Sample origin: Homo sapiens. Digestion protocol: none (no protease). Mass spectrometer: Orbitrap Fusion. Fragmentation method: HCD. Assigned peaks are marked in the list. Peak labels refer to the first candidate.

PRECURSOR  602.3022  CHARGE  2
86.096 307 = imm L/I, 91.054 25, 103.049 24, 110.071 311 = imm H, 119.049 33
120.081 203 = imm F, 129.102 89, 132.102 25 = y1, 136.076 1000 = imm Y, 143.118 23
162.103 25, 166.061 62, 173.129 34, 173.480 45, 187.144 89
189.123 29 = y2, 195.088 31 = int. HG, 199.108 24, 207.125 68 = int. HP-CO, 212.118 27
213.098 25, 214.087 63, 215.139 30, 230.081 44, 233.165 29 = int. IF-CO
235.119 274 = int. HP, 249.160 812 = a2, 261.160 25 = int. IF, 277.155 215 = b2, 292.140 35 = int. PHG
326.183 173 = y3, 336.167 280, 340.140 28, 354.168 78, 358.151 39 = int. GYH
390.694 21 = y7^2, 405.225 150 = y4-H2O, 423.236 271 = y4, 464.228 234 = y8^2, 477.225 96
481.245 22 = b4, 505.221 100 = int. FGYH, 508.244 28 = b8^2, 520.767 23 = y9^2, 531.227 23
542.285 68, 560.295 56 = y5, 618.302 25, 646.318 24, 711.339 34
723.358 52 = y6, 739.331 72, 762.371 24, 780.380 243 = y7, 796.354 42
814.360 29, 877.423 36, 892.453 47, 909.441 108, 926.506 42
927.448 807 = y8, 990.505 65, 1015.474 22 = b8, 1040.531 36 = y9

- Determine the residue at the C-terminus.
  Leucine or isoleucine, symbol L/I.

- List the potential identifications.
  YIFGYHPHGI [99%]